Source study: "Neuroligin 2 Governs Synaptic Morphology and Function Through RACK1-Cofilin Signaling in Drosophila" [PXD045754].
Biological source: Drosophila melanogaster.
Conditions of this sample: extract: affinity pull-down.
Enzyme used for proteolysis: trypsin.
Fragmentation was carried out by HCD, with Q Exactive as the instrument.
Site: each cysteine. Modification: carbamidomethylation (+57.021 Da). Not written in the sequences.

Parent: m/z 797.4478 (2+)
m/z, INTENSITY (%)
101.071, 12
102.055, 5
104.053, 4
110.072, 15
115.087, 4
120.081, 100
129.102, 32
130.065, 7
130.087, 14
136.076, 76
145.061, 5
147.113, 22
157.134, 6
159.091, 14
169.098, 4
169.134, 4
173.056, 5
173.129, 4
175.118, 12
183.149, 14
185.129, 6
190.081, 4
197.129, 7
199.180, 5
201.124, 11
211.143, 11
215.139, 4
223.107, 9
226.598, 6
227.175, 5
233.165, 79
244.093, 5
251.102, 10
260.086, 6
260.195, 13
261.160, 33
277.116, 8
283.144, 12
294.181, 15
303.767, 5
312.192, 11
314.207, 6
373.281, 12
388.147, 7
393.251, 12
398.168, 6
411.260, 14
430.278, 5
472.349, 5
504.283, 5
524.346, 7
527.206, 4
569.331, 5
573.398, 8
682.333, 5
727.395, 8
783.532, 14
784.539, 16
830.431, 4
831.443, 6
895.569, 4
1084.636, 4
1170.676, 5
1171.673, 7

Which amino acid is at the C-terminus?
The residue is lysine (K).

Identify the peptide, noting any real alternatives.
IFYSGDQPLTVILK (prob. 0.99)

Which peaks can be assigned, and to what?
101.071 imm Q | 120.081 imm F | 129.102 y1-H2O | 130.087 y1-NH3 | 136.076 imm Y | 145.061 int(SG) | 147.113 y1 | 173.056 int(GD) | 173.129 int(TV-CO) | 183.149 int(PL-CO) | 197.129 int(LT-H2O) | 199.180 int(IL-CO) | 201.124 int(TV) | 211.143 int(PL) | 215.139 int(LT) | 223.107 int(YS-CO) | 227.175 int(IL) | 233.165 a2 | 244.093 int(DQ) | 251.102 int(YS) | 260.086 int(SGD) | 260.195 y2 | 261.160 b2 | 294.181 int(PLT-H2O) | 312.192 int(PLT) | 314.207 int(LTV) | 373.281 y3 | 388.147 int(SGDQ) | 398.168 int(FYS) | 411.260 int(PLTV) | 472.349 y4 | 524.346 int(PLTVI) | 573.398 y5 | 783.532 y7 | 1170.676 y11 | 1171.673 y11 M+1